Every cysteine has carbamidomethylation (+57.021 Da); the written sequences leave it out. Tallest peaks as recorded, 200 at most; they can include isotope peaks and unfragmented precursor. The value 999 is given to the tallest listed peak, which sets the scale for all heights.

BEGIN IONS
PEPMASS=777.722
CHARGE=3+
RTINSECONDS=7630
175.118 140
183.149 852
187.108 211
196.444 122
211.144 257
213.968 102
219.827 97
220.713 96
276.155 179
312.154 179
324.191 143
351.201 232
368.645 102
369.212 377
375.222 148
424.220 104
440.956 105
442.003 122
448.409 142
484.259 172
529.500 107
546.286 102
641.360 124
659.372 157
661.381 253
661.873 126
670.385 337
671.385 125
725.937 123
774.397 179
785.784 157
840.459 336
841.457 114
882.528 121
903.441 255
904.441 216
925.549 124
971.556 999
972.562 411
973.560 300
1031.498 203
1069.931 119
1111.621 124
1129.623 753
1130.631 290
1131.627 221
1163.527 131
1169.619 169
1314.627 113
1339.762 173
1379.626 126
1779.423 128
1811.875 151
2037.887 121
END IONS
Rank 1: IRELEAQISEMQEDLELER
Probability correct: 99%
Modified residues: none; Elemental formula: C97H163N27O37S; Monoisotopic mass: 2330.1424 Da; Matched intensity: 18%; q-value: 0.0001; Protein's organism: Sparus aurata
Labelled peaks: [(175.118, "y1"), (546.286, "y4"), (641.360, "b5"), (659.372, "y5"), (774.397, "y6"), (840.459, "b7"), (841.457, "b7 M+1"), (903.441, "y7"), (904.441, "y7 M+1"), (1031.498, "y8"), (1169.619, "b10")]

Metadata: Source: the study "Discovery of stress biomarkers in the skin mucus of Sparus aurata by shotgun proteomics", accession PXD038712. The sample originates from Sparus aurata. Sample conditions: material: skin mucus; treatment: hypoxia. Protein digestion was performed with trypsin. Source instrument: Q Exactive.